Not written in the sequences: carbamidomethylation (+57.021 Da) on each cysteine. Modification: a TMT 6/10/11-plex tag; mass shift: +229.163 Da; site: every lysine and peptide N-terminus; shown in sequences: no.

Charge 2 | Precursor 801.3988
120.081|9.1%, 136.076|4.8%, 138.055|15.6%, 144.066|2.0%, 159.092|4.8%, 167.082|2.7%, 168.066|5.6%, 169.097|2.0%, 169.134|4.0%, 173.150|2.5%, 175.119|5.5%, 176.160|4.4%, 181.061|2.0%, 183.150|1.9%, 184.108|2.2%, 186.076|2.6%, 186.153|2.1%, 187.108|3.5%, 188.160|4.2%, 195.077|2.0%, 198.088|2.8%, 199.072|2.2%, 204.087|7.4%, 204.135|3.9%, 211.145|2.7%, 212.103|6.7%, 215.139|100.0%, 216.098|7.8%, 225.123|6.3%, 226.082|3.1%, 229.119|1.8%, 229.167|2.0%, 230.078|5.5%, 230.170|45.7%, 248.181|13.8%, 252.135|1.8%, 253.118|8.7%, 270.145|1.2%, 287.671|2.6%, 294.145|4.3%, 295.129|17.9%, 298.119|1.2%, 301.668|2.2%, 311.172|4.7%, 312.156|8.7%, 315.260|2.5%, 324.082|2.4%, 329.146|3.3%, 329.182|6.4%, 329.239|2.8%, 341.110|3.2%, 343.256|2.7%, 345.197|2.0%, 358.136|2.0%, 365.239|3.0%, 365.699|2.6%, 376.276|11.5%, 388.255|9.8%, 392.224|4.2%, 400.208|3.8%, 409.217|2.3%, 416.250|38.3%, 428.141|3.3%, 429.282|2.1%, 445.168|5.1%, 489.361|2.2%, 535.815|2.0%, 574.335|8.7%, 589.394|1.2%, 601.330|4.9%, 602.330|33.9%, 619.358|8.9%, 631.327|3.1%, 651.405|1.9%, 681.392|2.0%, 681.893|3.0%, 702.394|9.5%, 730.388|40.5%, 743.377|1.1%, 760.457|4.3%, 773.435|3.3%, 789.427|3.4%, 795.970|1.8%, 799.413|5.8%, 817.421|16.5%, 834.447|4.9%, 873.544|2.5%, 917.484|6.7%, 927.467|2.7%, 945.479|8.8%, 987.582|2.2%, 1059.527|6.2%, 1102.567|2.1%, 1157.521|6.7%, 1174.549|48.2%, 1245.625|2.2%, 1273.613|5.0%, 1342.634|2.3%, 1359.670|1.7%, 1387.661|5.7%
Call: WWQSQNDVNPV (high)
Modified residues: only the fixed ones; Molecular formula: C70[13C]4H105N18[15N]O21; Theoretical neutral mass: 1600.7837 Da; Cleavages seen: 9 of 10; Neutral mass: 1600.783 Da
Interpreted peaks: 159.092 immonium W, 184.108 int(NP-CO), 198.088 int(QS-H2O), 212.103 int(NP), 215.139 y2, 216.098 int(QS), 230.078 int(ND), 230.170 tag ion, 311.172 y3-H2O, 312.156 y3-NH3, 329.146 int(NDV), 329.182 y3, 358.136 int(QND), 388.255 a1, 416.250 b1, 445.168 int(SQND), 574.335 a2, 602.330 b2, 702.394 a3, 730.388 b3, 789.427 a4, 799.413 b4-H2O, 817.421 b4, 917.484 a5, 927.467 b5-H2O, 945.479 b5, 1059.527 b6, 1157.521 b7-NH3, 1174.549 b7, 1245.625 a8, 1273.613 b8, 1359.670 a9, 1387.661 b9

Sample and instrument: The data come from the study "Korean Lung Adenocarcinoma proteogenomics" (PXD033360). Species: Homo sapiens. Digested with trypsin. The instrument was Q Exactive, and the fragmentation method was HCD.